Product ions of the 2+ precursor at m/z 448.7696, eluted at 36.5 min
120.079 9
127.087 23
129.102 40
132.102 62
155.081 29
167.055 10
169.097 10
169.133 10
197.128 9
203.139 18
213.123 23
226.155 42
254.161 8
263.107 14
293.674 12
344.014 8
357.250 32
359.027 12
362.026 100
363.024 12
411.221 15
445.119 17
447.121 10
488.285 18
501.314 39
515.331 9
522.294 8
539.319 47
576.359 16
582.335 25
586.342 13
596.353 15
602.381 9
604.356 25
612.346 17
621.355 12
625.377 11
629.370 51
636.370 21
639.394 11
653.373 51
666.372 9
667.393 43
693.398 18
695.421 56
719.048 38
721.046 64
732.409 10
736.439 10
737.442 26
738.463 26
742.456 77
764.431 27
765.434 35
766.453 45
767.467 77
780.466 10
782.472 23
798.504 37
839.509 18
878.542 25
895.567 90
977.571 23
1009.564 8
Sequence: GPNLRAGVL, probability 70%; alternatively GPLNRAGVL, probability 20%; alternatively GPVRGAQVL, probability 5%
Fragment annotation (best match):
mz,ion
742.456,y7
132.102,y1
765.434,b8
155.081,b2
737.442,a8
127.087,a2
839.509,y8
666.372,b7
515.331,y5

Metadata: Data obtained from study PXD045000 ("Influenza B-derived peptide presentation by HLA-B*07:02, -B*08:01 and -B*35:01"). The sample was obtained from Homo sapiens. Recorded for this sample: strain: C1R.B*07:02; material: B-lymphoblastoid cells; genotype: transfected with HLA-B*07:02; treatment: uninfected; extract: HLA class I peptides immunopurified with W6/32 antibody; fraction: pool 6. No protease step here; the peptides were measured undigested. Acquisition was done on Q Exactive.